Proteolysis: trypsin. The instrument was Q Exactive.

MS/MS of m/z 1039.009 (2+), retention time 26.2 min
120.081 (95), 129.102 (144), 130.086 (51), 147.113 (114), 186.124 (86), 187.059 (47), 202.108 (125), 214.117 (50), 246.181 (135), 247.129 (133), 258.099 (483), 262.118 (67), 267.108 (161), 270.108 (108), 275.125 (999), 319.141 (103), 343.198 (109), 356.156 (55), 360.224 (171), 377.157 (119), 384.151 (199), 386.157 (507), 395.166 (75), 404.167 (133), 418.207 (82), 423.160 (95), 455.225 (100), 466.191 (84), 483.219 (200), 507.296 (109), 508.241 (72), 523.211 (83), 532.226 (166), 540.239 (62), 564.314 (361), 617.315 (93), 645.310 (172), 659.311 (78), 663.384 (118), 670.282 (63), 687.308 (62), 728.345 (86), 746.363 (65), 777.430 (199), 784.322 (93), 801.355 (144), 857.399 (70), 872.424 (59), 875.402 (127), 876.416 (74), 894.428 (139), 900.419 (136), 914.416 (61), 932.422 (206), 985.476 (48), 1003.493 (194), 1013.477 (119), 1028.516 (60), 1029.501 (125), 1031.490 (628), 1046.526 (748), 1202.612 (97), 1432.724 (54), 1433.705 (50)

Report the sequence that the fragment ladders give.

The precursor has m/z 1039.009 and charge 2+, which gives a neutral mass of 2076.003 Da.

We read the y series from the C-terminus, starting from water plus a proton (19.018):
y1 147.113: +128.095 = K
y2 246.181: +99.068 = V
y3 360.224: +114.043 = N
y4 507.296: +147.072 = F
y5 564.314: +57.018 = G
y6 663.384: +99.070 = V
y7 777.430: +114.046 = N
y(n) 1046.526: +269.096 = a gap that this step does not resolve
y(n) 1202.612: +156.086 = possibly R, or G + V
What is left from the last y ion to MH+: 874.40 = a gap that this step does not resolve

We read the b series from the N-terminus, starting from a proton (1.007):
b2 275.125: +274.118 = maybe H + H
b3 404.167: +129.042 = E
b4 532.226: +128.059 = Q
b5 645.310: +113.084 = L/I
b6 746.363: +101.053 = T
b7 875.402: +129.039 = E
b8 932.422: +57.020 = G
b9 1031.490: +99.068 = V

What the steps support is <gap 274.118>EQLTEGV<gap 269.096>NVGFNVK; they leave the rest open. Any L could be I.

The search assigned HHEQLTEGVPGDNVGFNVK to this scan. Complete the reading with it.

274.118 = HH (calculated 274.118)
269.096 = PGD (calculated 269.101)
The whole peptide comes to 2076.002 Da, against 2076.003 measured.

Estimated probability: 0.99
Peak annotations: y1 147.113, y2 246.181, y3 360.224, y4 507.296, y5 564.314, y6 663.384, y7 777.430, y10 1046.526, y12 1202.612, b2 275.125, b3 404.167, b4 532.226, b5 645.310, b6 746.363, b7 875.402, b8 932.422, b9 1031.490, y1-H2O 129.102, y1-NH3 130.086, y3-NH3 343.198, y10-H2O 1028.516, y10-NH3 1029.501, b3-H2O 386.157, b6-H2O 728.345, b8-H2O 914.416, b9-H2O 1013.477, a2 247.129, a5 617.315, a9 1003.493, internal NV-CO 186.124, internal NV 214.117, internal FN 262.118, internal HE 267.108, internal PGD 270.108, internal GFN 319.141, internal HEQ-H2O 377.157, internal PGDN 384.151, internal HEQ 395.166, internal NVGF 418.207, internal PGDNV 483.219, internal PGDNVG 540.239, imm(F) 120.081